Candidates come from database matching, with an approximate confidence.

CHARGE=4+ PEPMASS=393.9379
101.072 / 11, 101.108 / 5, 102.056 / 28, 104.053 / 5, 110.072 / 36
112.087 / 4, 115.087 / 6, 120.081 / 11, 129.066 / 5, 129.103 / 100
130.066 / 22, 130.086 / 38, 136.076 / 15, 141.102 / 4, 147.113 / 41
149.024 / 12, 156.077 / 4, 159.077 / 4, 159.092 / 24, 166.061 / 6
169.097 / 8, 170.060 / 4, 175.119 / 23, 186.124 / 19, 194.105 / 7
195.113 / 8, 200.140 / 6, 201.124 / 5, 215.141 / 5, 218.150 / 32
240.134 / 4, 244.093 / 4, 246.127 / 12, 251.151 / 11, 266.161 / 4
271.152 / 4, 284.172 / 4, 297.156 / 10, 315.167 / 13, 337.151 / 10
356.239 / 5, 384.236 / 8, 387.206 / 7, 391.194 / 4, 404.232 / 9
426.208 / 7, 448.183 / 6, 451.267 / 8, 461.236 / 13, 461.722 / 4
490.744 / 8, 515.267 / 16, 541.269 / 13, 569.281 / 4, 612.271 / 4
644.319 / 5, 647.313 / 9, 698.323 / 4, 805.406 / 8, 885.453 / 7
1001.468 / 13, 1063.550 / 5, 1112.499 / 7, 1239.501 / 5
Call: KGEEQN(-nh3)EKDQWAK [60%]; or KGEEQ(-nh3)NEKDQWAK [10%]
Measured neutral mass: 1571.722 Da
Labelled peaks under the best match:
147.11,y1
218.15,y2
404.23,y3
647.31,y5
1001.47,y8
186.12,b2
315.17,b3
129.10,y1-H2O
130.09,y1-NH3
200.14,y2-H2O
201.12,y2-NH3
387.21,y3-NH3
194.11,y3-NH3^2+
515.27,y4-NH3
1112.50,y9-NH3
169.10,b2-NH3
297.16,b3-H2O
101.11,a1
101.07,imm Q
102.06,imm E
159.09,imm W

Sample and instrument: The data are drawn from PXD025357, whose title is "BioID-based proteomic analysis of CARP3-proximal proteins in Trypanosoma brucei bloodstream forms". The biological material was derived from Trypanosoma brucei. Recorded for this sample: material: cells; time: bloodstream form. Digestion: trypsin. Acquisition instrument: Q Exactive. Processing: isotope clusters collapsed and converted to charge 1; other peaks left as measured.